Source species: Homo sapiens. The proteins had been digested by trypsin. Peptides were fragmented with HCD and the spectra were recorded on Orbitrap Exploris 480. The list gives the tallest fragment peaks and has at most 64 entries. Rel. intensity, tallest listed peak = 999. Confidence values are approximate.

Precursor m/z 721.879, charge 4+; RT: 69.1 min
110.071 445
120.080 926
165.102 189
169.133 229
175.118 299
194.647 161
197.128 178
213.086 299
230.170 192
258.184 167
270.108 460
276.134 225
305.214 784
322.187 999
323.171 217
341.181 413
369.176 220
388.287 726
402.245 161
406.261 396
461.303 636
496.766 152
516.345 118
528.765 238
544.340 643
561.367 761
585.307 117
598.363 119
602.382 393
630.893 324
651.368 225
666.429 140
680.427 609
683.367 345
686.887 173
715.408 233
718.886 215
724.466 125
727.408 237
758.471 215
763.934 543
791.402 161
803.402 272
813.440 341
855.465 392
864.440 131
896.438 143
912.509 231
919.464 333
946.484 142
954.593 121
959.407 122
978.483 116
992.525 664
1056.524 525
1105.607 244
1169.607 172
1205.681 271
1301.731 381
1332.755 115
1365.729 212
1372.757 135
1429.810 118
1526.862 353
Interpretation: QK[+304.2071]PDGVFQEDAPVIHQEM[+15.9949]IGGLR
Certainty: high, 90%
Modified residues: a TMTpro tag on K2 and oxidation on M18
Formula: C120[13C]7H203N33[15N]2O39S
Intensity explained: 55%
Bonds covered: 10 of 22
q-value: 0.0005
Protein match: Complement C3 (C3, P01024)
Location: 1112-1134
Measured neutral mass: 2883.487 Da
Order not fixed by the main ion series: Q1-K2, P3-V6, F7-D10, P12-V13, E17-I19, G20-L22
Peaks accounted for: 110.07 is imm H | 120.08 is imm F | 175.12 is y1 | 270.11 is internal-PDG | 305.21 is intact tag | 323.17 is y6-NH3++ | 369.18 is internal-PDGV | 402.25 is y4 | 496.77 is y9-CH4SO++ | 528.77 is y9++ | 544.34 is b2-NH3 | 561.37 is b2 | 585.31 is y10++ | 598.36 is y6-CH4SO | 651.37 is y12-CH4SO++ | 683.37 is y12++ | 686.89 is y13-CH4SO++ | 718.89 is y13++ | 727.41 is y7-CH4SO | 791.40 is y7 | 813.44 is b5-NH3 | 855.47 is y8-CH4SO | 896.44 is y16-NH3++ | 912.51 is b6-NH3 | 919.46 is y8 | 946.48 is y17-CH4SO++ | 978.48 is y17++ | 992.53 is y9-CH4SO | 1056.52 is y9 | 1105.61 is y10-CH4SO | 1169.61 is y10 | 1301.73 is y12-CH4SO | 1365.73 is y12 | 1372.76 is y13-CH4SO